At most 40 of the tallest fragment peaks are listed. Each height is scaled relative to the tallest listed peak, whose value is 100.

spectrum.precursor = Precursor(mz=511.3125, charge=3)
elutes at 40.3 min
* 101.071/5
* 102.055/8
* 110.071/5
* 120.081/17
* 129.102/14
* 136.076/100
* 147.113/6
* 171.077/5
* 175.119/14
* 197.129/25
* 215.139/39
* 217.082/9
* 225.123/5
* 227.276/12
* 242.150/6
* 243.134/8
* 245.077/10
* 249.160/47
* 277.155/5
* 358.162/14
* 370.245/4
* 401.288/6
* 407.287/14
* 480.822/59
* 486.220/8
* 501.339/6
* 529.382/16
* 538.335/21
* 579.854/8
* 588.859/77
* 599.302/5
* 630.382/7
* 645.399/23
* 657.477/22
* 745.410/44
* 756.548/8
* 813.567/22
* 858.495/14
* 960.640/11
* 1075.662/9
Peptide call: ELITDFGVKKIIR (almost certain)
Elemental formula: C71H122N18O19
Precursor error: +1.5 ppm
Explained intensity: 54%
Cleavages seen: 10 of 12
Measured neutral mass: 1530.916 Da
Residues the ladder does not order: E1-L2
Peak labels: 102.055 a1, 120.081 imm. F, 175.119 y1, 215.139 a2, 217.082 internal TD, 225.123 b2-H2O, 243.134 b2, 401.288 y3, 407.287 y7²⁺, 480.822 y8²⁺, 529.382 y4, 538.335 y9²⁺, 579.854 y10-H2O²⁺, 588.859 y10²⁺, 645.399 y11²⁺, 657.477 y5, 756.548 y6, 813.567 y7, 960.640 y8, 1075.662 y9

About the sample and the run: The protein sample was treated with trypsin for digestion. Precursor fragmentation: HCD.